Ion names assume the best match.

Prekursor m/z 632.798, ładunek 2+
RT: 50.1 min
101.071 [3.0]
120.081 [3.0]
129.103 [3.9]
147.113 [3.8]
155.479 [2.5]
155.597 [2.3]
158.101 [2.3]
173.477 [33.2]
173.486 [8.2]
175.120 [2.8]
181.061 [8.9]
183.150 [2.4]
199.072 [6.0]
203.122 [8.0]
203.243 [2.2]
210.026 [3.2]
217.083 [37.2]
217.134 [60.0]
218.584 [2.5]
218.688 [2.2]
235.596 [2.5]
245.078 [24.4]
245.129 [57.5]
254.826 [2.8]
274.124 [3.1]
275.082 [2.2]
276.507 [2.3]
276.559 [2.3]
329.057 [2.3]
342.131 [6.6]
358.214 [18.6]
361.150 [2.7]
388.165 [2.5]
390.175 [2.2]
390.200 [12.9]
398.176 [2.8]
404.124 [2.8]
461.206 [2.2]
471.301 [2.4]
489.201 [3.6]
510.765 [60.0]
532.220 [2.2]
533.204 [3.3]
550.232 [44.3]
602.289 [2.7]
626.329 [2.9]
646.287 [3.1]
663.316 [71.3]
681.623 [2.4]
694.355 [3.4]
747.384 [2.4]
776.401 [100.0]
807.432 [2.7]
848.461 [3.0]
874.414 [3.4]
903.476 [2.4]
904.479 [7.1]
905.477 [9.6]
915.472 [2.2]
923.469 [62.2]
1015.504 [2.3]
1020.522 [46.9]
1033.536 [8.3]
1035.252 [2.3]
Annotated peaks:
147.11: y1
390.20: y3
550.23: y4
663.32: y5
776.40: y6
923.47: y7
1020.52: y8
510.77: y8++
245.08: b2
342.13: b3
489.20: b4
602.29: b5
129.10: y1-H2O
532.22: y4-H2O
533.20: y4-NH3
646.29: y5-NH3
217.08: a2
461.21: a4
217.13: int PF-CO
245.13: int PF
274.12: int LC[Carbamidomethyl]
275.08: int C[Carbamidomethyl]N
358.21: int PFI
388.17: int LC[Carbamidomethyl]N
404.12: int C[Carbamidomethyl]NE
471.30: int PFIL
120.08: imm F
Peptide matches:
- DEPFILC[Carbamidomethyl]NEK | very strong, 99%
PTMs: carbamidomethylation on C7; Monoisotopic mass: 1263.5805 Da; Intensity explained: 80%; Backbone bonds with an ion: 7 of 9; From protein: Chaperonin GroEL (groEL, Q72AL6); Location: 216-225; Neutral mass: 1263.581 Da; Termini: one end was not made by the enzyme; Order not fixed by the main ion series: D1-E2, N8-E9

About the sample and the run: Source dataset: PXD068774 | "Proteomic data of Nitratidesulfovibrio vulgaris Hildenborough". The sample derives from Nitratidesulfovibrio vulgaris str. Hildenborough. Cell pellets freeze-thaw lysed, deoxycholate, DTT/IAA, in-solution trypsin digestion, BSA spike, C18 ziptip desalting; nanoLC C18 120-min gradient, Orbitrap Fusion positive mode, CID MS2 in ion trap, label-free. Recorded for this sample: strain: Hildenborough DSM 644; material: whole cell pellet; treatment: no sulfamethoxazole; dose: 0 µM; medium: hydrogen, acetate, sulfate; time: day 31, late stationary phase; extract: tryptic digest of crude extract. The protease here was trypsin. Recorded with HCD fragmentation (instrument: Orbitrap Fusion).